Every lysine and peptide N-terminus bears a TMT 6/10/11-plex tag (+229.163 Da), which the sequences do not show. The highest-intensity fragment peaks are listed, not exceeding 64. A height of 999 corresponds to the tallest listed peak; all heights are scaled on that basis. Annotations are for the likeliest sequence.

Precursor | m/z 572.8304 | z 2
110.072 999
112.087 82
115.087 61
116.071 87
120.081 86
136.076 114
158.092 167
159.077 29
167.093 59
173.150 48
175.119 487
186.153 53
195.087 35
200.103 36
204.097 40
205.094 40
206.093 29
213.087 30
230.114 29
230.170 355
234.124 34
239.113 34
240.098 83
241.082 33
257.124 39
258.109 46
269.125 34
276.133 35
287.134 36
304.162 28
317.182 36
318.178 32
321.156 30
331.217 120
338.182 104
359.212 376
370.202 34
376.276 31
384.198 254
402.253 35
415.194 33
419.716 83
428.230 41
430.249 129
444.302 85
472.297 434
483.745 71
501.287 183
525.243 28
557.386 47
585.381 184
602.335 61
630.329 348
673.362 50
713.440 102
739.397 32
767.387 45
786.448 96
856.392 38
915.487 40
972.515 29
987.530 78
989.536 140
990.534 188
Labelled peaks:
imm R-NH3: 112.087
y1-NH3: 158.092
y1: 175.119
tag ion: 230.170
y2-NH3: 287.134
y2: 304.162
a1: 331.217
b1: 359.212
y3-NH3: 415.194
a2: 444.302
b2: 472.297
a3: 557.386
b3: 585.381
y5: 673.362
b4: 713.440
y6: 786.448
Suggested sequence: ELIQQER (prob. 0.99)
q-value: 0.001; Precursor neutral mass: 1143.646 Da
Apparently also in the isolation window: EAAEHAQATGHVNFQEYR/4 at m/z 572.53, with y2 338.182, b2 430.249, b3 501.287, b4 630.329, b5 767.387, y6 856.392

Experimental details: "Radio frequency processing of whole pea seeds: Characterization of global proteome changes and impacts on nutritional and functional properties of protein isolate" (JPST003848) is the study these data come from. Sample from Lathyrus oleraceus subsp. oleraceus. Recorded for this sample: material: seed protein isolate. The protease here was trypsin. The mass spectrometer used was Q Exactive, with HCD as the fragmentation method.